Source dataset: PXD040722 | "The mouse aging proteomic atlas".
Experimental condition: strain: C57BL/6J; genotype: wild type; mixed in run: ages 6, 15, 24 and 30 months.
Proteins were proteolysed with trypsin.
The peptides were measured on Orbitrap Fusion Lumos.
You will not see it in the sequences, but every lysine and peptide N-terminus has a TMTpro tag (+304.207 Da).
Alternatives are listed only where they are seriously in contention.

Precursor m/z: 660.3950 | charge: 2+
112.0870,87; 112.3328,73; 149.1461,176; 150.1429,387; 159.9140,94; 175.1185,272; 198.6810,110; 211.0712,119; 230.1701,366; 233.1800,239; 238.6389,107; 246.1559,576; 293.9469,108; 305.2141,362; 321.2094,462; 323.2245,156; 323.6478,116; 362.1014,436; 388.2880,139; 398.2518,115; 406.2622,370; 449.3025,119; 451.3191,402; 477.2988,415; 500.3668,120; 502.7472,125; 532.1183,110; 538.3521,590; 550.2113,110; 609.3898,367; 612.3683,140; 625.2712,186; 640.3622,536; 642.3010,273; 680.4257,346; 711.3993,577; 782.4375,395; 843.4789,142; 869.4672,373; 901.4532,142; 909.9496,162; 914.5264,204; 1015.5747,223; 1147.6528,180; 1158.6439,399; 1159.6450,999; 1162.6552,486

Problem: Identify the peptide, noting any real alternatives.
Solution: TAYAASK 99%

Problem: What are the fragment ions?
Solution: 305.2141 = intact tag; 406.2622 = b1; 449.3025 = a2; 451.3191 = y1; 477.2988 = b2; 538.3521 = y2; 609.3898 = y3; 612.3683 = a3; 640.3622 = b3; 680.4257 = y4; 711.3993 = b4; 782.4375 = b5; 869.4672 = b6; 914.5264 = y6

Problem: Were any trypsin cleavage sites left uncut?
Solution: No.

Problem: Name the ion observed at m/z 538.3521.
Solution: m/z: 538.3521 | Ion: y2 | Description: the last 2 residues (SK), charge 1+

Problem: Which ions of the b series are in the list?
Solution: b1, b2, b3, b4, b5 and b6.

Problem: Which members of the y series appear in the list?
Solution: y1, y2, y3, y4 and y6.